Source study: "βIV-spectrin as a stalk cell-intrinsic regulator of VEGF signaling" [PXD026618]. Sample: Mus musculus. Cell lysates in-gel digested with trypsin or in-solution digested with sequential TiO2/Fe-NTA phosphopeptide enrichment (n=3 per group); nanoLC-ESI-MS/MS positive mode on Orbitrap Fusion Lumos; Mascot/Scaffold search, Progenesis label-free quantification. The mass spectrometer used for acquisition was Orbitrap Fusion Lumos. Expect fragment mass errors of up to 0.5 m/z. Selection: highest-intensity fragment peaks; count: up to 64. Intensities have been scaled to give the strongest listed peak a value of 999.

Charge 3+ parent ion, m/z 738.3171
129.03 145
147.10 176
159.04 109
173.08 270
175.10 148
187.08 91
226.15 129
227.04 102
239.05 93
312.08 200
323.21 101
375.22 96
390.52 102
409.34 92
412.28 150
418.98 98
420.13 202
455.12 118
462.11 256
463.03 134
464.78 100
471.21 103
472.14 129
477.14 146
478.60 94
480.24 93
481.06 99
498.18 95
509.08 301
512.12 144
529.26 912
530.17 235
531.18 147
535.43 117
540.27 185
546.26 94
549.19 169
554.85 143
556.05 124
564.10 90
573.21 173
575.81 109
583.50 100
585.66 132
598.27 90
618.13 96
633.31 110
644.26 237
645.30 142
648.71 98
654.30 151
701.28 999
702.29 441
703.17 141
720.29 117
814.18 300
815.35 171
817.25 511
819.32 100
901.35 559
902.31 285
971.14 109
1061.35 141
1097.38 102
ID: no reliable match